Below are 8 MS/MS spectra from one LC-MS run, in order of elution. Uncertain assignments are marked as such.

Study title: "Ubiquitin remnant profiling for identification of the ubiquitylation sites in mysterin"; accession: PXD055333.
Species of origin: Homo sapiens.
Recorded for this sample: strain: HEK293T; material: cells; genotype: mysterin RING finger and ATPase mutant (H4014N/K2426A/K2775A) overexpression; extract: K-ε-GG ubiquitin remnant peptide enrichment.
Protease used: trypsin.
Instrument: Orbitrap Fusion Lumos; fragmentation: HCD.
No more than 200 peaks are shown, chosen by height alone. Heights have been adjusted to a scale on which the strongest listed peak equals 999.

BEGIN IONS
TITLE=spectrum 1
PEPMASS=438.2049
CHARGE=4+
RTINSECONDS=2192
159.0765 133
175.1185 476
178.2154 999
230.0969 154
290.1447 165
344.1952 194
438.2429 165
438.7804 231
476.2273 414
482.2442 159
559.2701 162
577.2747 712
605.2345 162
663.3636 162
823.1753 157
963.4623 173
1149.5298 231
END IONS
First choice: K(+114.04)TPC(+57.02)GEGSK(+114.04)TWDR
Estimated probability: 90%
Matched peaks: 175.1185 = y1; 290.1447 = y2; 344.1952 = b2; 476.2273 = y3; 482.2442 = y7^2; 559.2701 = y4-H2O; 577.2747 = y4; 963.4623 = y7; 1149.5298 = y9

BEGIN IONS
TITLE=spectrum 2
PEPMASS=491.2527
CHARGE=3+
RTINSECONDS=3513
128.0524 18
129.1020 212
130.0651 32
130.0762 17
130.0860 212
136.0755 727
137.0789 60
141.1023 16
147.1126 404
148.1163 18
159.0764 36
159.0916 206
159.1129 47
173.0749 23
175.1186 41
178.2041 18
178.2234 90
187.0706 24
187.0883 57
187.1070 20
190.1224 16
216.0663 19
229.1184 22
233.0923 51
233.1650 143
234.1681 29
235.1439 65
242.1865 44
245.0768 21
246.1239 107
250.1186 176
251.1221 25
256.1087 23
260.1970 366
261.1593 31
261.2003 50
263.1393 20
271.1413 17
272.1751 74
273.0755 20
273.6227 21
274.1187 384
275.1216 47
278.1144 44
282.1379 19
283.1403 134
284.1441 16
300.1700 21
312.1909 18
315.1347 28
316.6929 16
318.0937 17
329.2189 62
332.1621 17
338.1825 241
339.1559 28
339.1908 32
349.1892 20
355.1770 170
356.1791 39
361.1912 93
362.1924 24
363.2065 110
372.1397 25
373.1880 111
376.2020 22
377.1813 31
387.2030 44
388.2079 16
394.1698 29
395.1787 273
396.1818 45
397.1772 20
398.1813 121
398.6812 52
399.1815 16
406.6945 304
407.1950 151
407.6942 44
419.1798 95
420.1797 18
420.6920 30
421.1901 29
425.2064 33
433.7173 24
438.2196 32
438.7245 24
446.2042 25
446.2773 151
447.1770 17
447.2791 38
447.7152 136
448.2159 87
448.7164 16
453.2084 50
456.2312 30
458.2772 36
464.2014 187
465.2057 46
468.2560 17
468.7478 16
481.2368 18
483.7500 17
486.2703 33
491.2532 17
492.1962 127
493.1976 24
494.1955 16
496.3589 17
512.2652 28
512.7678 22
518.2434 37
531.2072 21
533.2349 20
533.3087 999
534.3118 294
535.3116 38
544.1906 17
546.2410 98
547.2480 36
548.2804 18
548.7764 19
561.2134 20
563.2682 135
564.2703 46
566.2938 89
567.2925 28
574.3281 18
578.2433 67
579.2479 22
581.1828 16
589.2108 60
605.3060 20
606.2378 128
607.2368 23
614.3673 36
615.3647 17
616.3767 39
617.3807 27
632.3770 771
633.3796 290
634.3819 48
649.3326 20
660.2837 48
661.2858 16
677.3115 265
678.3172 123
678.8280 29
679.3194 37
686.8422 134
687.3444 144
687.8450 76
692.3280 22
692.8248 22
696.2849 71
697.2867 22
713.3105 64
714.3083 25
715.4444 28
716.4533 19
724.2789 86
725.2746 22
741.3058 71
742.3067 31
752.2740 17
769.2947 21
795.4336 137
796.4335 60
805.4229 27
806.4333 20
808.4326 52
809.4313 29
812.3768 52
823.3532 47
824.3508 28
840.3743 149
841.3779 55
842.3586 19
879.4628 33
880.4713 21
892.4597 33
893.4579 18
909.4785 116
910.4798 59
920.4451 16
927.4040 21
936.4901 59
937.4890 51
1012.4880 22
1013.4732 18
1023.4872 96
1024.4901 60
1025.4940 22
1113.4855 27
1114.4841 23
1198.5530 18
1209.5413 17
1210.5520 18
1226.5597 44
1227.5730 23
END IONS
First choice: FLDASGAK(+114.04)LDYR with an M+2 precursor
Estimated probability: 90%
Matched peaks: 136.0755 = imm(Y); 137.0789 = imm(Y)+i; 175.1186 = y1; 233.1650 = a2; 234.1681 = a2+i; 261.1593 = b2; 338.1825 = y2; 453.2084 = y3; 468.7478 = y7^2; 512.2652 = y8^2; 512.7678 = y8^2+i; 548.2804 = y4-H2O; 566.2938 = y4; 567.2925 = y4+i; 808.4326 = y5; 809.4313 = y5+i; 879.4628 = y6; 880.4713 = y6+i; 936.4901 = y7; 937.4890 = y7+i

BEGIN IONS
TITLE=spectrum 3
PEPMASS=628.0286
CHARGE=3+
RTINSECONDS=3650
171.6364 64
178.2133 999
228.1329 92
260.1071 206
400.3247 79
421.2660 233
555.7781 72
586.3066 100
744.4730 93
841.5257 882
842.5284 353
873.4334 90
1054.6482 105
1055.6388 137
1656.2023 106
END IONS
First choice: MQLNVK(+114.04)NVPLK(+114.04)TIR
Estimated probability: 40%
Matched peaks: 228.1329 = int LN; 260.1071 = b2; 421.2660 = y6^2; 586.3066 = b5; 744.4730 = y5; 841.5257 = y6; 842.5284 = y6+i; 1054.6482 = y8

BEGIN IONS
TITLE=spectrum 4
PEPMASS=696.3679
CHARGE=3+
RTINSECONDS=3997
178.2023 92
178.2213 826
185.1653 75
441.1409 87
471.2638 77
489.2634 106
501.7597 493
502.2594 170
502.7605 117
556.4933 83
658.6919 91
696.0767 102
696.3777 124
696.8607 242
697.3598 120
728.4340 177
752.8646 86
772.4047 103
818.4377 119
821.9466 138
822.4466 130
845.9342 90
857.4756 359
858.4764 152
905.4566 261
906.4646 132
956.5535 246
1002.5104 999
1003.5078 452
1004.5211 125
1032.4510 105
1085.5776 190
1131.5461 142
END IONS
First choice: GK(+114.04)TITLEVEPSDTIENVK
Estimated probability: 90%
Matched peaks: 471.2638 = y4-H2O; 489.2634 = y4; 501.7597 = y9^2; 502.2594 = y9^2+i; 502.7605 = y9^2+2i; 728.4340 = b6; 818.4377 = y7; 857.4756 = b7; 858.4764 = b7+i; 905.4566 = y8; 906.4646 = y8+i; 956.5535 = b8; 1002.5104 = y9; 1003.5078 = y9+i; 1085.5776 = b9; 1131.5461 = y10

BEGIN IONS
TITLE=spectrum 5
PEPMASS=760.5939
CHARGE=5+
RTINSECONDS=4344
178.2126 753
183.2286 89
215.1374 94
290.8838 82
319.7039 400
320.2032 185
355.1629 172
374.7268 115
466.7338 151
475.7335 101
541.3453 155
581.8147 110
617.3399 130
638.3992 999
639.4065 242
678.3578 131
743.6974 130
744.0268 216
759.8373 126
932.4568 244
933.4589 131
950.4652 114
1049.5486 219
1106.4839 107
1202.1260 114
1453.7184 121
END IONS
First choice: HLLEGQNASVLAYGPTGAGK(+114.04)THTMLGSPEQPGVIPR with an M+1 precursor
Estimated probability: 60%
Matched peaks: 319.7039 = y6^2; 320.2032 = y6^2+i; 355.1629 = int PEQ; 466.7338 = b9-H2O^2; 475.7335 = b9^2; 541.3453 = y5; 581.8147 = b11^2; 617.3399 = b12^2; 638.3992 = y6; 639.4065 = y6+i; 678.3578 = b6; 932.4568 = b9-H2O; 933.4589 = b9-H2O+i; 950.4652 = b9; 1049.5486 = b10; 1453.7184 = b14

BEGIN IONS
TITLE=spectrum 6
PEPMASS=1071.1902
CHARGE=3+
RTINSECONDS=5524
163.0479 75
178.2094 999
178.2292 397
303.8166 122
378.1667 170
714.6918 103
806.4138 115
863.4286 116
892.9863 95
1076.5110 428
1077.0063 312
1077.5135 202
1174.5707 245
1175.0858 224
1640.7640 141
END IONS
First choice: VDYIMQLPVPM(+15.99)DAALNK(+114.04)EELLEYEEK with an M+1 precursor
Estimated probability: 45%
Could also be: VDYIMQLPVPM(+15.99)DAALNKEELLEYEEK(+114.04) with an M+1 precursor, 15%
Matched peaks for the first candidate: 378.1667 = b3; 863.4286 = b7; 1076.5110 = y17^2; 1077.0063 = y17^2+i; 1077.5135 = y17^2+2i; 1174.5707 = y19^2

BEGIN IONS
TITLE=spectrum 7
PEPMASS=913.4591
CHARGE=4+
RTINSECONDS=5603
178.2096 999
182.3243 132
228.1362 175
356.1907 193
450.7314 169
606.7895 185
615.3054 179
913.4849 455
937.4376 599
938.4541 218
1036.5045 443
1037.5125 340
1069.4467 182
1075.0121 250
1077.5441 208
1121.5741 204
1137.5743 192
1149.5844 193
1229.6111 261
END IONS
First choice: LNQPPEDGISSVK(+114.04)FSPNTSQFLLVSSWDTSVR with an M+1 precursor
Estimated probability: 60%
Matched peaks: 228.1362 = b2; 356.1907 = b3; 937.4376 = y8; 1036.5045 = y9; 1037.5125 = y9+i; 1077.5441 = y19-NH3^2; 1149.5844 = y10

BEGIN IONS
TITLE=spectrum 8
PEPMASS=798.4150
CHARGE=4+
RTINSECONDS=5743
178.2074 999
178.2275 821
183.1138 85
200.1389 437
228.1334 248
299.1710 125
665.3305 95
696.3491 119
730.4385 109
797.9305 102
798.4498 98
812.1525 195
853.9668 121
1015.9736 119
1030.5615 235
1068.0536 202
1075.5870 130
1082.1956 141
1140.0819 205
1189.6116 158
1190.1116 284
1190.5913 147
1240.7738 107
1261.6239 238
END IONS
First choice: not identified